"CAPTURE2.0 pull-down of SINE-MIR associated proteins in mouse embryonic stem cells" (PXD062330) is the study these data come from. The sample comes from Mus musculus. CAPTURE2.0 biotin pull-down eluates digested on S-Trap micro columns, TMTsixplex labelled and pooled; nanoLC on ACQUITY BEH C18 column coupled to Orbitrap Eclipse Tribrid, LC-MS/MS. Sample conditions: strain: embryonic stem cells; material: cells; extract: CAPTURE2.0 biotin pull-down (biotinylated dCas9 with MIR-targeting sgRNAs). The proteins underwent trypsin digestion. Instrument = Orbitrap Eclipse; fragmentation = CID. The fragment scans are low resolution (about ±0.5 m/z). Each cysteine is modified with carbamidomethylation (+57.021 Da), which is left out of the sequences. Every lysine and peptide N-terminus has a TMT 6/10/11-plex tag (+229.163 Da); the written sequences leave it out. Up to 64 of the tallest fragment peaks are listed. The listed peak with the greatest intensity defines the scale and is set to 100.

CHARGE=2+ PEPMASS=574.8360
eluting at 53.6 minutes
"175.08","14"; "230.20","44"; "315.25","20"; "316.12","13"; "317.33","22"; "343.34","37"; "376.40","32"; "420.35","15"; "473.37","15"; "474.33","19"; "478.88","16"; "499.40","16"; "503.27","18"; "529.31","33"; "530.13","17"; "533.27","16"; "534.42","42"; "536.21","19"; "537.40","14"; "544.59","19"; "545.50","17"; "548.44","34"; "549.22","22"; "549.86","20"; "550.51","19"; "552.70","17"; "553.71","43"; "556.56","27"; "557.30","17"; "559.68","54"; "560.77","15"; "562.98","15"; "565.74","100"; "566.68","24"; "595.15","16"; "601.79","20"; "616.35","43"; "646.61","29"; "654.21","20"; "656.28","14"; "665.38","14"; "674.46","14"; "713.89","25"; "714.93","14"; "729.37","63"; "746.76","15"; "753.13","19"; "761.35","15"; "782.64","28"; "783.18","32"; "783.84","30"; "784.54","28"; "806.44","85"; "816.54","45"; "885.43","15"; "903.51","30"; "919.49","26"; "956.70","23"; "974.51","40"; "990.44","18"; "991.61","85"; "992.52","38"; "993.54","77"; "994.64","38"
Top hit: LCLLSSAR
Chance of being right: 99%
Mods: only the fixed ones; Chemical formula: C46[13C]4H90N13[15N]O14S; Mass error: -1.0 ppm; Share of listed intensity explained: 30%; Source protein: DNA (cytosine-5)-methyltransferase 1 (Dnmt1, P13864); Residues: 1596-1603; Species: Mus musculus; Measured neutral mass: 1147.657 Da; Order not shown by the fragments: none
Explained peaks:
565.74,p-H2O(2+)
806.44,y7
729.37,b4
816.54,b5
616.35,b3
974.51,b7
343.34,b1
903.51,b6
315.25,a1 or y3-H2O
503.27,b2
533.27,y5
420.35,y4
885.43,b6-H2O
175.08,y1